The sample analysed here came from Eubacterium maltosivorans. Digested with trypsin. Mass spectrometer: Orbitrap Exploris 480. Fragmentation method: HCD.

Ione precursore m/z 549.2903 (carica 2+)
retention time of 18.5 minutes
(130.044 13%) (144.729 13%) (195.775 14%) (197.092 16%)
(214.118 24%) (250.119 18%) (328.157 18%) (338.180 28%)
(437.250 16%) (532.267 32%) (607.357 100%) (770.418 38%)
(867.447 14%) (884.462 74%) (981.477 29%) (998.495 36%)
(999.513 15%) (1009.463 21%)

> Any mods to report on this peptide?
Negative.

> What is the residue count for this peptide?
9 residues.

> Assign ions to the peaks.
y5+ at 607.357, y7+ at 884.462, y6+ at 770.418, y8+ at 998.495, y8-NH3+ at 981.477, y2+ at 338.180, b2+ at 214.118, b3+ at 328.157, y3+ at 437.250, b2-NH3+ at 197.092, y7-NH3+ at 867.447

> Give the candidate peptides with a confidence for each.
{"VNNYGLVYR": "near certain, 99%"}

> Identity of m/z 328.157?
m/z 328.157 is b3+: the first 3 residues (VNN), charge 1+.